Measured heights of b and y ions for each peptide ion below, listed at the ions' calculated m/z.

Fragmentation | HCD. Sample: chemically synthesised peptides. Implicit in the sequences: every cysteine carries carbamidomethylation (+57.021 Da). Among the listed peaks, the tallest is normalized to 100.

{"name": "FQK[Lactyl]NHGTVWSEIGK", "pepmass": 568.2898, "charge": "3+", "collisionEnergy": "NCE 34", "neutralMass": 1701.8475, "mz_array": [147.113, 159.113, 204.134, 276.134, 317.218, 364.180, 392.690, 446.261, 476.250, 533.293, 557.288, 614.309, 714.367, 719.372, 818.441, 919.488, 976.510, 984.490, 1113.569, 1227.612], "intensity_array": [73, 82, 100, 40, 64, 9, 8, 18, 14, 54, 28, 9, 44, 68, 20, 13, 34, 15, 15, 8], "annotation": ["y1", "y3++", "y2", "b2", "y3", "b5++", "b6++", "y4", "b3", "y5", "y10++", "y11++", "y12++", "y6", "y7", "y8", "y9", "b8", "y10", "y11"]}

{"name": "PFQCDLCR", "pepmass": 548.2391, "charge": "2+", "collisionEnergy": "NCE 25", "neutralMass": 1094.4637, "mz_array": [175.119, 245.128, 335.150, 373.187, 426.179, 448.234, 499.713, 533.218, 563.261, 648.245, 723.291, 761.329, 851.350, 921.359, 998.418], "intensity_array": [5, 39, 6, 20, 10, 14, 17, 2, 12, 8, 54, 2, 100, 1, 48], "annotation": ["y1", "b2", "y2", "b3", "y6++", "y3", "y7++", "b4", "y4", "b5", "y5", "b6", "y6", "b7", "y7"]}

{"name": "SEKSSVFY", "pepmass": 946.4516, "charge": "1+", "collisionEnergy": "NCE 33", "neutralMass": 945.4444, "mz_array": [217.082, 329.150, 345.177, 432.209, 519.241, 618.309, 730.377, 765.378], "intensity_array": [14, 26, 37, 76, 51, 100, 29, 35], "annotation": ["b2", "y2", "b3", "b4", "b5", "b6", "y6", "b7"]}

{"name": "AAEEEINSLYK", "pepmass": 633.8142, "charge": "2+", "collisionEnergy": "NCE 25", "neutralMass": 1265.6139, "mz_array": [143.081, 147.113, 272.124, 310.176, 369.213, 401.167, 423.260, 433.735, 498.256, 510.292, 530.209, 562.777, 598.296, 624.335, 643.293, 737.419, 757.336, 844.368, 866.462, 957.452, 995.504, 1120.516, 1124.547, 1195.584], "intensity_array": [100, 26, 47, 44, 1, 24, 11, 3, 3, 29, 23, 25, 12, 78, 9, 57, 2, 2, 56, 2, 60, 1, 35, 3], "annotation": ["b2", "y1", "b3", "y2", "y6++", "b4", "y3", "y7++", "y8++", "y4", "b5", "y9++", "y10++", "y5", "b6", "y6", "b7", "b8", "y7", "b9", "y8", "b10", "y9", "y10"]}

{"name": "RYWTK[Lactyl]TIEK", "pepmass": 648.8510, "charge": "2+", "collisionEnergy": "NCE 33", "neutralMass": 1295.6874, "mz_array": [147.113, 276.155, 389.239, 454.735, 489.269, 506.251, 607.299, 690.403, 807.415, 908.462, 1021.547, 1150.589], "intensity_array": [100, 49, 22, 24, 9, 16, 39, 8, 27, 61, 59, 52], "annotation": ["y1", "y2", "y3", "b6++", "y7++", "b3", "b4", "y5", "b5", "b6", "b7", "b8"]}

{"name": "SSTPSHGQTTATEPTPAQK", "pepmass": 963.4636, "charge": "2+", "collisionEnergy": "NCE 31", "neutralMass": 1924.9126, "mz_array": [147.113, 275.171, 346.208, 443.261, 544.309, 597.263, 641.362, 654.284, 733.865, 770.404, 777.381, 782.343, 825.908, 871.452, 876.432, 883.390, 942.489, 984.438, 1043.537, 1055.475, 1144.584, 1156.523, 1272.643, 1285.566, 1329.664, 1483.666, 1650.808, 1651.756], "intensity_array": [6, 14, 7, 100, 6, 11, 56, 8, 19, 4, 4, 16, 47, 13, 8, 5, 9, 3, 8, 11, 11, 7, 5, 31, 20, 14, 4, 6], "annotation": ["y1", "y2", "y3", "y4", "y5", "b6", "y6", "b7", "y14++", "y7", "y15++", "b8", "y16++", "y8", "y17++", "b9", "y9", "b10", "y10", "b11", "y11", "b12", "y12", "b13", "y13", "b15", "y16", "b17"]}

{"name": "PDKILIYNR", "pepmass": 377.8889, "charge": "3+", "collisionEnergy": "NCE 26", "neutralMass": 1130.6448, "mz_array": [175.119, 213.087, 226.616, 227.637, 283.158, 284.179, 289.162, 340.721, 341.182, 452.225, 454.266, 460.290, 517.803, 565.309, 567.350, 678.393, 680.434, 791.477], "intensity_array": [8, 3, 3, 1, 2, 6, 15, 1, 11, 100, 16, 2, 4, 39, 15, 15, 2, 7], "annotation": ["y1", "b2", "y3++", "b4++", "y4++", "b5++", "y2", "b6++", "b3", "y3", "b4", "y7++", "y8++", "y4", "b5", "y5", "b6", "y6"]}

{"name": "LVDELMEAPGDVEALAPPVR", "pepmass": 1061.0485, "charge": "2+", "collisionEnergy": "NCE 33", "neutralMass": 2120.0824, "mz_array": [175.119, 213.160, 328.187, 371.240, 457.229, 468.293, 539.330, 570.313, 610.835, 652.414, 701.354, 723.451, 830.396, 852.494, 901.434, 951.562, 1066.589, 1123.611, 1220.663, 1291.700, 1420.743, 1551.784, 1664.868], "intensity_array": [4, 5, 7, 1, 13, 31, 9, 4, 1, 3, 2, 8, 1, 3, 2, 14, 3, 5, 100, 29, 19, 15, 2], "annotation": ["y1", "b2", "b3", "y3", "b4", "y4", "y5", "b5", "y12++", "y6", "b6", "y7", "b7", "y8", "b8", "y9", "y10", "y11", "y12", "y13", "y14", "y15", "y16"]}

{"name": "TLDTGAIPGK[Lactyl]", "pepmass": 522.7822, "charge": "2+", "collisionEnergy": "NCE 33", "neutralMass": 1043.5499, "mz_array": [215.139, 330.166, 373.208, 431.214, 486.292, 488.235, 557.329, 769.409], "intensity_array": [32, 71, 8, 67, 11, 7, 85, 100], "annotation": ["b2", "b3", "y3", "b4", "y4", "b5", "y5", "b8"]}